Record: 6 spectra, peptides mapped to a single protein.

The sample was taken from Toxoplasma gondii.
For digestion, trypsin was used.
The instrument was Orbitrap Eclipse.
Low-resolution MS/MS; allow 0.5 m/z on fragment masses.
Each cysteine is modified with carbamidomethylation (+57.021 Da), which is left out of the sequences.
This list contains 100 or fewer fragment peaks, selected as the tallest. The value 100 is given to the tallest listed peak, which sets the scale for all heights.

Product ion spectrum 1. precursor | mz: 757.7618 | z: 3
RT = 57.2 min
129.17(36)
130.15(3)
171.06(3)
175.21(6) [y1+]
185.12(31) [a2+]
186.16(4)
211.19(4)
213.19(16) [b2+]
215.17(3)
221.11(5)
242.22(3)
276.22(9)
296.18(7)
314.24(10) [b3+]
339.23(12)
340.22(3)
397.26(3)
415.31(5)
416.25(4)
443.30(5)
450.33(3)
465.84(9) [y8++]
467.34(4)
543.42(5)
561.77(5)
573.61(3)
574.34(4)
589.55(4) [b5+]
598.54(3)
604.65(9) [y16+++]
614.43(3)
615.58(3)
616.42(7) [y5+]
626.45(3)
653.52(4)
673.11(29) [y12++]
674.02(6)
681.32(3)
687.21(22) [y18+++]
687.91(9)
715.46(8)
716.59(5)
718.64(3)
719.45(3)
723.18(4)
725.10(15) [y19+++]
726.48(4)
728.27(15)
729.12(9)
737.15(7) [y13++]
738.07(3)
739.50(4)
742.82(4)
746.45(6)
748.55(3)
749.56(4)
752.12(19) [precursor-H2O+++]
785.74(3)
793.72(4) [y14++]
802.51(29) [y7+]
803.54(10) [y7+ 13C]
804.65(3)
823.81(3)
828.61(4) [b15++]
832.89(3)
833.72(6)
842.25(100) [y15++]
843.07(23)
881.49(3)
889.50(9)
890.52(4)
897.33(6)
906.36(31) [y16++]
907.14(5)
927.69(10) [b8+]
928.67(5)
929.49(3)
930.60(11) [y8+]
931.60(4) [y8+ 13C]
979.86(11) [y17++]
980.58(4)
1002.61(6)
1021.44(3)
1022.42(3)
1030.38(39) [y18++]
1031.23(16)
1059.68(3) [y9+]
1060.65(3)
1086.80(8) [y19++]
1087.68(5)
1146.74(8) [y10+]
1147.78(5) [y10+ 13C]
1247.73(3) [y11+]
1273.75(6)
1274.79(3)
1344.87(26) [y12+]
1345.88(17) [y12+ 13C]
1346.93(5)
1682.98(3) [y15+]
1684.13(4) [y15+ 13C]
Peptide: VITFKPLQPTSEKGESLIQR
Estimated probability: 99%

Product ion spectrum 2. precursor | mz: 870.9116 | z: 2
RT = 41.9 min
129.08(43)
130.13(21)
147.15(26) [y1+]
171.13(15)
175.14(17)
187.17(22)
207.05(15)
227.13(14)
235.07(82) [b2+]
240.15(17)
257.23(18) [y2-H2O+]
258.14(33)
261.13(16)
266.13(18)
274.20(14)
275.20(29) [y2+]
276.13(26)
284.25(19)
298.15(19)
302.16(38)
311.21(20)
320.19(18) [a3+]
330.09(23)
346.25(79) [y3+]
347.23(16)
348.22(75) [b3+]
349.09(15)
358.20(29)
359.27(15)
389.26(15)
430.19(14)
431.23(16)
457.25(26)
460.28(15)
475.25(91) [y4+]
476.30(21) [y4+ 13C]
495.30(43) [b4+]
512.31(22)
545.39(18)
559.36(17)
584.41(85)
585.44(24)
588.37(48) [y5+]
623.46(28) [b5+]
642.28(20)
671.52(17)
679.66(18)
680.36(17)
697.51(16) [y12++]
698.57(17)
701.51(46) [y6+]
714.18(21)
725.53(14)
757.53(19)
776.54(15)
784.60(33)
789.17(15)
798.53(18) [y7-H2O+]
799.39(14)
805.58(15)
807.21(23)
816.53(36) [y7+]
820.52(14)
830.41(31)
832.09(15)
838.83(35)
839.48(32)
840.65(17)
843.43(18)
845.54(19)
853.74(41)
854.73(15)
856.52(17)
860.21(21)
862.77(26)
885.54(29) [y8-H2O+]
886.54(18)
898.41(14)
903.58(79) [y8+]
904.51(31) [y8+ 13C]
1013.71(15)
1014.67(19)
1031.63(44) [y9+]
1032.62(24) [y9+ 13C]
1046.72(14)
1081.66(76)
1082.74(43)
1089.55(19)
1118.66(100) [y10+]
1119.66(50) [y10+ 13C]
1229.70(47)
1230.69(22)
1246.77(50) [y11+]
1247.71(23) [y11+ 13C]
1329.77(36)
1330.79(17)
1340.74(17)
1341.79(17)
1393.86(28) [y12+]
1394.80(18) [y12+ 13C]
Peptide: M[Oxidation]SLM[Oxidation]QSQSDLLEAQK
Estimated probability: 99%

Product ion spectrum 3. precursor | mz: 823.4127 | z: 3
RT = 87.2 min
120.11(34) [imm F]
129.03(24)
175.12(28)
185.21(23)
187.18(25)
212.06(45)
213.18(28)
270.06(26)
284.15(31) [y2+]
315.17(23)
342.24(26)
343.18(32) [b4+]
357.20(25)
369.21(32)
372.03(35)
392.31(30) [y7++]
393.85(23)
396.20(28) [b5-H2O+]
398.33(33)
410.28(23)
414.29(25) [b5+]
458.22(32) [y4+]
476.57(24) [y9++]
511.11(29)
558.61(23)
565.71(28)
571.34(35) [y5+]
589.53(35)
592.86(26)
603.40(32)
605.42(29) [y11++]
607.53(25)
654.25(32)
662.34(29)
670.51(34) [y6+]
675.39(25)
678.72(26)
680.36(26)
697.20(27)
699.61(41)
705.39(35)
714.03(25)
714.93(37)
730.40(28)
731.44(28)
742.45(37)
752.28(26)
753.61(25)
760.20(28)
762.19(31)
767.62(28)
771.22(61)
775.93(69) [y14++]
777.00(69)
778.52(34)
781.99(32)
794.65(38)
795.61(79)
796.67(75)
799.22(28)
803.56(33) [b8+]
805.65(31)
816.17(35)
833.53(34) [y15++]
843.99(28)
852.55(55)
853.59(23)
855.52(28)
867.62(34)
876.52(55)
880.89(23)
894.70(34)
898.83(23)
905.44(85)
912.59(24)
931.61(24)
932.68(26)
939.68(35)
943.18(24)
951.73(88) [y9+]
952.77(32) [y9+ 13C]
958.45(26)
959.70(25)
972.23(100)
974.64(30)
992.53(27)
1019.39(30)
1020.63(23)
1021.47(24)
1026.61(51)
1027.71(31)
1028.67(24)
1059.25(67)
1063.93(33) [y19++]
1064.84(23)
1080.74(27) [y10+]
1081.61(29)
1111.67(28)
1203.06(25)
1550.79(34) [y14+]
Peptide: ASALAIFEDPEDEEPAIVLSSHK
Estimated probability: 99%

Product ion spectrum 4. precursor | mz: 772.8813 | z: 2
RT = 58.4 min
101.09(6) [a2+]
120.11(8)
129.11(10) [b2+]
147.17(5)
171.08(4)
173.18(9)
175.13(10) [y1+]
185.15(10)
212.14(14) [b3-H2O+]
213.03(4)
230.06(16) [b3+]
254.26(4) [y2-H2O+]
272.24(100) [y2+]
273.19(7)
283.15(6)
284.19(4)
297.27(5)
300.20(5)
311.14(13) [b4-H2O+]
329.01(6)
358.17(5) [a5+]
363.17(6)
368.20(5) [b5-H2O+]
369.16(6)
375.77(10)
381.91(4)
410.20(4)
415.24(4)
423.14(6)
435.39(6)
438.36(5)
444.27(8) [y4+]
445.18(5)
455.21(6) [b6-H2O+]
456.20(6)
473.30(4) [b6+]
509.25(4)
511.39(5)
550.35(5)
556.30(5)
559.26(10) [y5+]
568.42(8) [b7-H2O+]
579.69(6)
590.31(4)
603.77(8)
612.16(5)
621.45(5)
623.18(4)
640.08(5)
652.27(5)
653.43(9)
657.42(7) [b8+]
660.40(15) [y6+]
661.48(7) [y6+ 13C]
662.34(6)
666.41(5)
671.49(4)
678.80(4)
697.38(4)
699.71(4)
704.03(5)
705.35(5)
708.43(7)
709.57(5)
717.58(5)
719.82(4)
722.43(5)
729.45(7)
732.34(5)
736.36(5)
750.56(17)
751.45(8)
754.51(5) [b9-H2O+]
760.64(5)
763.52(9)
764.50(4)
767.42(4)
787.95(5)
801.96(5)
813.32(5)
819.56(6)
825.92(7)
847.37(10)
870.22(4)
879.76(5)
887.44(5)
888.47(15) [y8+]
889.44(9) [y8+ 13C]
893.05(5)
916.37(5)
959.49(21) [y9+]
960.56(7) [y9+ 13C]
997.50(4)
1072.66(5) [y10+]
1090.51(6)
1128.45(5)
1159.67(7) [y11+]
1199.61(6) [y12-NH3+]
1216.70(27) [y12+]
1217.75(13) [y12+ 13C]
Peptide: GATVGSLADLTDGDPR
Estimated probability: 99%

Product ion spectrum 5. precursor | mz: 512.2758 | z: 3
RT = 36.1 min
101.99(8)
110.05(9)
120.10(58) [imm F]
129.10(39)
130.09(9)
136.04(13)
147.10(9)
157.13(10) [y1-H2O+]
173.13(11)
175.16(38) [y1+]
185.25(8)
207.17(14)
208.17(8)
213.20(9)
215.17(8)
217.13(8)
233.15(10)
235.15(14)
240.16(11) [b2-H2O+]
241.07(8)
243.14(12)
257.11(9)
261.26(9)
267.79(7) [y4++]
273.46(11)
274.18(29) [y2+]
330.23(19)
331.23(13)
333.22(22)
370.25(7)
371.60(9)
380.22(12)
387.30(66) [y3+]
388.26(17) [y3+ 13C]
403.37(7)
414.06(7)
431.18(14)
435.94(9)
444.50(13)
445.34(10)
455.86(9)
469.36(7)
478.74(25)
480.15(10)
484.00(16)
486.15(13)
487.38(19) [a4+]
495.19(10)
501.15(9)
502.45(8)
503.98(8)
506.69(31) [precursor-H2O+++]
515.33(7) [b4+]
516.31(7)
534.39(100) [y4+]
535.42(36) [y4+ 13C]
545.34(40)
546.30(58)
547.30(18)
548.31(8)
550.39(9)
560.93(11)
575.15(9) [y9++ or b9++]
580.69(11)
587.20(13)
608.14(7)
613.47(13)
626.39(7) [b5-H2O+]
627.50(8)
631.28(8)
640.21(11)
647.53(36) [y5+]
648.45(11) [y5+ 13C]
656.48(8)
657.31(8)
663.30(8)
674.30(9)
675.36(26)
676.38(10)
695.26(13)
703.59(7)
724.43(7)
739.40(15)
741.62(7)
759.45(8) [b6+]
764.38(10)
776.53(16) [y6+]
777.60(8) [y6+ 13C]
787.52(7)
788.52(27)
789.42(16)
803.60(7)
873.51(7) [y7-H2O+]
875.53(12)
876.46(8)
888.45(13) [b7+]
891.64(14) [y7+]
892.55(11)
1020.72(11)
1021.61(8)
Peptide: KEEKEDELFIVR
Estimated probability: 99%

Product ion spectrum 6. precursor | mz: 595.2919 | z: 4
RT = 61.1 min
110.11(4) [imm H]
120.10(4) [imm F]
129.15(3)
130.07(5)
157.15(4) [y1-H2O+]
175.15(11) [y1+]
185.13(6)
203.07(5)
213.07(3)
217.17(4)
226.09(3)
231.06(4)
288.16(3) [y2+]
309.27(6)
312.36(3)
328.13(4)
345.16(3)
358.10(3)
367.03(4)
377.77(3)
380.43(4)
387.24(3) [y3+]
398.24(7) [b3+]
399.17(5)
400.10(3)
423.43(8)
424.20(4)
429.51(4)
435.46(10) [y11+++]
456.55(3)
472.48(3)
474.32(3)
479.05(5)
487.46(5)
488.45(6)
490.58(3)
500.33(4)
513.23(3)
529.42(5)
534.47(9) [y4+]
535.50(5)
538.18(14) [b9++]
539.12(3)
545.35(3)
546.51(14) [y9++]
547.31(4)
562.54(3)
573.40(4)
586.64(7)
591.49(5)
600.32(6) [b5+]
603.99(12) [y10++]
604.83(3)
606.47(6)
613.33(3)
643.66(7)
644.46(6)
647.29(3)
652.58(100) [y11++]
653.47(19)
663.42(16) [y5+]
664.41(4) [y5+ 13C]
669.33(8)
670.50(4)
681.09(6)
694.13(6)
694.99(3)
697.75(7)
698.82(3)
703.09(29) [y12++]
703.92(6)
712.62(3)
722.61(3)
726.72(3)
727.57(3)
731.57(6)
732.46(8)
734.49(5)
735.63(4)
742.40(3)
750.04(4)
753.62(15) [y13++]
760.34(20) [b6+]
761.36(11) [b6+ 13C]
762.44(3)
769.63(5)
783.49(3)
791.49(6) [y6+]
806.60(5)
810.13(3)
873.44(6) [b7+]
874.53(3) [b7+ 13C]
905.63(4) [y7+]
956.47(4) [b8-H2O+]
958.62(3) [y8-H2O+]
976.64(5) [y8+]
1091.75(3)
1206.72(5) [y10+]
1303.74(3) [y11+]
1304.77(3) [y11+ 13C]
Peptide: LFHSDCITTPDDANKEFVIR
Estimated probability: 99%

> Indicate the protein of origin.
PH domain-containing protein (TGME49_202120, S8GEJ5).

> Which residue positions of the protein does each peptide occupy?
GATVGSLADLTDGDPR (434-449), MSLMQSQSDLLEAQK (487-501), ASALAIFEDPEDEEPAIVLSSHK (648-670), KEEKEDELFIVR (875-886), LFHSDCITTPDDANKEFVIR (905-924), VITFKPLQPTSEKGESLIQR (1213-1232).

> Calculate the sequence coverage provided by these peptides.
106 of 1322 residues covered (8%).